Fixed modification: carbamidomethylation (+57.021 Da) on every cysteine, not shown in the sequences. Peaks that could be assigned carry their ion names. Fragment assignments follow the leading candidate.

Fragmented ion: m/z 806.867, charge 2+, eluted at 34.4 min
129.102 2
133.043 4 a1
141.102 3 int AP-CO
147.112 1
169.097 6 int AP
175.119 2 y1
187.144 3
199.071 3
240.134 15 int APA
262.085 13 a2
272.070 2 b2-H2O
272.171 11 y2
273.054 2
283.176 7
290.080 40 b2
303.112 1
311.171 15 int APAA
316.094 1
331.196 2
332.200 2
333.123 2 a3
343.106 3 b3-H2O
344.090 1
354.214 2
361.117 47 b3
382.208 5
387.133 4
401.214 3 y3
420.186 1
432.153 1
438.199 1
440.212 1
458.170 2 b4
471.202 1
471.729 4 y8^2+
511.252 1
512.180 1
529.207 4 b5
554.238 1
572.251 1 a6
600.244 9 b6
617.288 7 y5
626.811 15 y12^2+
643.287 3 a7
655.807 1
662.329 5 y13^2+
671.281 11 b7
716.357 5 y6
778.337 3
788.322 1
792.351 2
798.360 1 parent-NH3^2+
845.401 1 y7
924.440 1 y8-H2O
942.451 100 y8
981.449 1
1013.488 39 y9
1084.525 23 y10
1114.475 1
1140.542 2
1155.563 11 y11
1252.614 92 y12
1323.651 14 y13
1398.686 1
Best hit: CEAPAAAPEVSEEPR - 0.99
PTMs: only the fixed ones | Molecular formula: C66H105N19O26S | Monoisotopic mass: 1611.7199 Da | Matched intensity: 90% | Backbone bonds with an ion: 12 of 14 | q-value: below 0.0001 | Source protein: Neurogenic locus notch homolog protein 3 (NOTCH3, Q9UM47) | Species: Homo sapiens | Neutral mass: 1611.719 Da

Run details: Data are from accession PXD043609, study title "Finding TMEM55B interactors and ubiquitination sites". The biological material was derived from Homo sapiens. Sample conditions: strain: U2OS; material: cells; genotype: overexpression of TMEM55B-GFP; extract: GFP immunoprecipitation, gel bands. Digest: trypsin. Instrument: Orbitrap Fusion Lumos, HCD.